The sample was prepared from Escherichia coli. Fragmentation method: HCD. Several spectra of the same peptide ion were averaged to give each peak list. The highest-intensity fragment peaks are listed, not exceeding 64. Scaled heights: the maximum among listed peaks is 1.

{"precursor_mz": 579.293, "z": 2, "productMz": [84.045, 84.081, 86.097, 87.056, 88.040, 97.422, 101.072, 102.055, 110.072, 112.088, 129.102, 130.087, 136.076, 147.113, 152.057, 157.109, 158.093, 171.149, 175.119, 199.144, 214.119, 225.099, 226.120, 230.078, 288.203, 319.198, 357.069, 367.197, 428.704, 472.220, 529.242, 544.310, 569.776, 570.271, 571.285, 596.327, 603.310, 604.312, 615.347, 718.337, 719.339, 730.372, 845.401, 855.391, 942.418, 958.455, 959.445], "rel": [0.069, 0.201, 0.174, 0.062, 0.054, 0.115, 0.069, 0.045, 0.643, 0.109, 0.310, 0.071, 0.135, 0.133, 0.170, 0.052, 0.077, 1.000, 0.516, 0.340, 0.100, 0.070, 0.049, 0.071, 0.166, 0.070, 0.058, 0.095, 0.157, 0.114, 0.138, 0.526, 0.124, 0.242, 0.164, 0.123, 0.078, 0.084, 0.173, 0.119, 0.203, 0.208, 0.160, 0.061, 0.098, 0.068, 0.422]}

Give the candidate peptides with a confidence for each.
VVNDN[Deamidated]APQTAK
Estimated confidence: very high

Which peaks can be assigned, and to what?
- 147.11: y1
- 319.20: y3
- 544.31: y5
- 615.35: y6
- 730.37: y7
- 845.40: y8
- 959.45: y9
- 199.14: b2
- 129.10: y1-H2O
- 130.09: y1-NH3
- 942.42: y9-NH3
- 171.15: a2
- 214.12: internal VN
- 226.12: internal PQ
- 230.08: internal ND
- 84.05: imm(Q-NH3)
- 84.08: imm(K-NH3)
- 87.06: imm(N)
- 88.04: imm(D)
- 101.07: imm(Q)